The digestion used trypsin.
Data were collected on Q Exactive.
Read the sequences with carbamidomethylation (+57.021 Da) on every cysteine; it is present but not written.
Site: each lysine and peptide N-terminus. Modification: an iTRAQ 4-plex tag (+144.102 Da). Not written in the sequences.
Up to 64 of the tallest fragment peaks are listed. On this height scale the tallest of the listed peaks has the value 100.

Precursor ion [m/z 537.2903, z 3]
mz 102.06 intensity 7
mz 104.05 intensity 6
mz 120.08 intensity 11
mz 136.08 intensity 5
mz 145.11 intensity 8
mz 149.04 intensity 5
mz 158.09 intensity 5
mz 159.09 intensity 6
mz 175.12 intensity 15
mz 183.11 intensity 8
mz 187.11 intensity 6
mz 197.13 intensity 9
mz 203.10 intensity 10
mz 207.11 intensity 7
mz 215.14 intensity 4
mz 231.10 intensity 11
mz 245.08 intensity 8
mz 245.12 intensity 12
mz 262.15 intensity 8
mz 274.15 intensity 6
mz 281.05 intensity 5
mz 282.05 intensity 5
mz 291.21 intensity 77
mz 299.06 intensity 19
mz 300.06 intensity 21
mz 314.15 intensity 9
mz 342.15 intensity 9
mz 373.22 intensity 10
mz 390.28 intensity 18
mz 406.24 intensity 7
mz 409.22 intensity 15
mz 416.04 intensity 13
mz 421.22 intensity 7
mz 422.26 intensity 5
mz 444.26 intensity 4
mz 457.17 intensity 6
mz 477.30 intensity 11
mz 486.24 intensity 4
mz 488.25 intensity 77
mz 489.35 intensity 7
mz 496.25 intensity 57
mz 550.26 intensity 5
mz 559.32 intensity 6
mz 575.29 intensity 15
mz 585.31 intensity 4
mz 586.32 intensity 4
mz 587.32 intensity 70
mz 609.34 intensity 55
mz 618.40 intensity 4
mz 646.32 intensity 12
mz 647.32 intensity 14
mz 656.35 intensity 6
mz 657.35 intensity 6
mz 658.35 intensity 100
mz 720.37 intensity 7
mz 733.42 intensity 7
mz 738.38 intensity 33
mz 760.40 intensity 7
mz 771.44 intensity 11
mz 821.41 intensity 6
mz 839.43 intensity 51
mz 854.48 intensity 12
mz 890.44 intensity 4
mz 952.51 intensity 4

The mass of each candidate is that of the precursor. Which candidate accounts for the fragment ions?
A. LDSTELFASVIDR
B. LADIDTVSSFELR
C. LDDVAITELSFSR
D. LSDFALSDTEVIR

The answer is C. Looking at matched b and y ions, we get 2 for A, 3 for B, 13 for C and 1 for D.

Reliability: near certain
Identified fragments: 102.06: imm. E, 120.08: imm. F, 145.11: cleaved tag, 158.09: y1-NH3, 175.12: y1, 197.13: int(IT-H2O), 203.10: int(TE-CO), 215.14: int(IT), 231.10: int(TE), 245.12: y2-NH3, 262.15: y2, 373.22: b2, 409.22: y3, 488.25: b3, 496.25: y4, 559.32: a4, 587.32: b4, 609.34: y5, 658.35: b5, 720.37: y6-H2O, 738.38: y6, 771.44: b6, 821.41: y7-H2O, 839.43: y7, 854.48: b7-H2O, 952.51: y8